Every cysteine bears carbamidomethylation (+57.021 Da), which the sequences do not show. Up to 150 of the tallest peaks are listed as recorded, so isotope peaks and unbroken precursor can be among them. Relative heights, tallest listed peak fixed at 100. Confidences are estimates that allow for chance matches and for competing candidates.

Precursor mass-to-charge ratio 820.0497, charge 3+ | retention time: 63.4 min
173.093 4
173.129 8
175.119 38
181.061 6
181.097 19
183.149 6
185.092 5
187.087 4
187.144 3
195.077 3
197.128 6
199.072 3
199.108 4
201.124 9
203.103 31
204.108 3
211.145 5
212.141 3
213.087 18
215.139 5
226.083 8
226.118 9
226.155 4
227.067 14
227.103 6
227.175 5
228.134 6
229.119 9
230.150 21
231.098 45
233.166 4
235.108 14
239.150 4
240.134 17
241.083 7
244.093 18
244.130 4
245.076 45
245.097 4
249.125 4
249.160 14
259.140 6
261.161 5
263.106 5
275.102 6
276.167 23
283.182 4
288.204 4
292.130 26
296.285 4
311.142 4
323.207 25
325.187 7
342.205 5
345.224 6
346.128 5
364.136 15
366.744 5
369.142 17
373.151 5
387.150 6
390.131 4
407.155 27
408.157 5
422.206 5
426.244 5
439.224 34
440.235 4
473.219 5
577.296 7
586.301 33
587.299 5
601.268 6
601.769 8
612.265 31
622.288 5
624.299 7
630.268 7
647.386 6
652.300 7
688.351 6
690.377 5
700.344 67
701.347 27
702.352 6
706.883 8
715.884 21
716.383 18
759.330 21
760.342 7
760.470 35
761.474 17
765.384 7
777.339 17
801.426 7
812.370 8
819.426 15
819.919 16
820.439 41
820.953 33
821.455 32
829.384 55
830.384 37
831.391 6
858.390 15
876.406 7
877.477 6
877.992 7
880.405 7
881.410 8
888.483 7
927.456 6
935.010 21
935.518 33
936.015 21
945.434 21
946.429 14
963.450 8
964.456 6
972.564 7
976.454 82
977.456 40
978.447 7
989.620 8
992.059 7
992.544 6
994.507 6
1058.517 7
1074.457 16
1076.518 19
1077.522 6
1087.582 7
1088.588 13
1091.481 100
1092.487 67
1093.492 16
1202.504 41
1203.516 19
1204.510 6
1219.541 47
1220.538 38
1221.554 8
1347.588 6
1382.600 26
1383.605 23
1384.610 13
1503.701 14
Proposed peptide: EEQKDFVSLYQDFENFYTR
Estimated confidence: 99%
Modified residues: none
Formula: C112H156N26O37
Mass error: +6.0 ppm
Share of listed intensity explained: 57%
Bond coverage: 15 of 18
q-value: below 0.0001
Protein match: Serine palmitoyltransferase 2 (Sptlc2, P97363)
Location: 104-122
Taxon: Mus musculus
Neutral mass: 2457.127 Da
Order not fixed by the main ion series: E1-Q3, K4-D5
What each peak is: 175.12 (y1), 276.17 (y2), 439.22 (y3), 586.30 (y4), 700.34 (y5), 829.38 (y6), 976.45 (y7), 1091.48 (y8), 1219.54 (y9), 1382.60 (y10), 387.15 (b3), 630.27 (b5), 777.34 (b6), 876.41 (b7), 963.45 (b8), 1076.52 (b9), 259.14 (y2-NH3), 422.21 (y3-NH3), 812.37 (y6-NH3), 1074.46 (y8-NH3), 1202.50 (y9-NH3), 601.27 (y9-H2O²⁺), 601.77 (y9-NH3²⁺), 241.08 (b2-H2O), 369.14 (b3-H2O), 249.13 (b4-H2O²⁺), 612.27 (b5-H2O), 759.33 (b6-H2O), 858.39 (b7-H2O), 945.43 (b8-H2O), 473.22 (b8-H2O²⁺), 1058.52 (b9-H2O), 231.10 (a2), 173.13 (int(SL-CO)), 201.12 (int(SL)), 244.09 (int(QD)), 244.13 (int(KD)), 292.13 (int(YQ)), 311.14 (int(FY)), 407.16 (int(YQD)), 245.10 (int(QD) M+1), 408.16 (int(YQD) M+1), 587.30 (y4 M+1), 701.35 (y5 M+1), 702.35 (y5 M+2), 830.38 (y6 M+1), 831.39 (y6 M+2), 964.46 (b8 M+1), 977.46 (y7 M+1), 1077.52 (b9 M+1), 1092.49 (y8 M+1), 1093.49 (y8 M+2), 1203.52 (y9-NH3 M+1), 1204.51 (y9-NH3 M+2), 1220.54 (y9 M+1), 1383.61 (y10 M+1), 1384.61 (y10 M+2)

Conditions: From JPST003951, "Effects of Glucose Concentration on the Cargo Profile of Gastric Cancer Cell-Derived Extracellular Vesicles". Species of origin: Mus musculus. The sample: strain: GAN-KP gastric cancer cells; material: extracellular vesicles from conditioned medium. Proteins were subjected to digestion with trypsin. Mass spectrometer used: Q Exactive.